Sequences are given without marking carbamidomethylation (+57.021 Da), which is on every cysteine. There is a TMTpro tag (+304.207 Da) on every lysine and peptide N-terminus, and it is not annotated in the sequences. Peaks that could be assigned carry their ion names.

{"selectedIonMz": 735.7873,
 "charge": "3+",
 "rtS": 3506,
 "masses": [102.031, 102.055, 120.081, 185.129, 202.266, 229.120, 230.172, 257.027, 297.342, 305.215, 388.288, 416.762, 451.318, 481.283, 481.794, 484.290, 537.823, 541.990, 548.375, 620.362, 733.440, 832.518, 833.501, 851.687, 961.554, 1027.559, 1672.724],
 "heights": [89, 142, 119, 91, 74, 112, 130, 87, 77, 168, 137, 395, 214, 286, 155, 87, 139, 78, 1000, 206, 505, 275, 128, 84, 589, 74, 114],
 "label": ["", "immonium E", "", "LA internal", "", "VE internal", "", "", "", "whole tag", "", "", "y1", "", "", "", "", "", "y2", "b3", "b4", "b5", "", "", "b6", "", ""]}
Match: EVSLVELALATNIPK
Estimated confidence: highly likely, 90%
Not ruled out: none
Modified residues: only the fixed ones
Calculated mass: 2204.3277 Da
Mass error: +5.6 ppm
Protein match: TAF6-like RNA polymerase II p300/CBP-associated factor-associated factor 65 kDa subunit 6L (Taf6l, Q8R2K4)
Location: 106-120

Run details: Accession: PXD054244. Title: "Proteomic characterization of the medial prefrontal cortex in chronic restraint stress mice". Biological source: Mus musculus. Sample details: material: medial prefrontal cortex. Cleaved with trypsin. Measured on Orbitrap Fusion Lumos.